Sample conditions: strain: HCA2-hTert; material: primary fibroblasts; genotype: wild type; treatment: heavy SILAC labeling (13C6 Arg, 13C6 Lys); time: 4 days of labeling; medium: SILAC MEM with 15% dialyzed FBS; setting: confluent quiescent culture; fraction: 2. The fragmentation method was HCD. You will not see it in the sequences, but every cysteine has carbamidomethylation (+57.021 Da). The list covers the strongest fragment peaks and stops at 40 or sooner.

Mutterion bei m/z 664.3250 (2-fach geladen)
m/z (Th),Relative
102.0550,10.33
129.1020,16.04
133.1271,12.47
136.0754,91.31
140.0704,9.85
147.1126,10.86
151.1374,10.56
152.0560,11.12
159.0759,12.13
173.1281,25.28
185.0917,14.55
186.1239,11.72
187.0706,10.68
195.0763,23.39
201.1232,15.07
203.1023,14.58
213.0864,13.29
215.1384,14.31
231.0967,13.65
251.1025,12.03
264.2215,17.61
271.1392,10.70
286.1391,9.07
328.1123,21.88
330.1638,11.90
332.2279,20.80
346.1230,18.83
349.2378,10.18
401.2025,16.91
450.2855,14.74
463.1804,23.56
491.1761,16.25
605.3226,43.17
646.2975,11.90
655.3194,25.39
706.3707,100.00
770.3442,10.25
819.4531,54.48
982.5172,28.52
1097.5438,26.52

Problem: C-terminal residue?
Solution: K = lysine.

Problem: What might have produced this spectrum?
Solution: ETDYLTGTDGKK
Estimated confidence: near certain, 99%

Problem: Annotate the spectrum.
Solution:
- 102.0550: a1
- 129.1020: y1-H2O
- 136.0754: Imm-Y
- 147.1126: y1
- 159.0759: internal-TG
- 186.1239: internal-GK
- 203.1023: a2
- 213.0864: b2-H2O
- 215.1384: internal-LT
- 231.0967: b2
- 328.1123: b3-H2O
- 332.2279: y3
- 346.1230: b3
- 491.1761: b4-H2O
- 605.3226: y6
- 655.3194: p-H2O^2
- 706.3707: y7
- 819.4531: y8
- 982.5172: y9
- 1097.5438: y10

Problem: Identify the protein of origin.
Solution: Aconitate hydratase, mitochondrial (ACO2, Q99798), residues 510 to 521.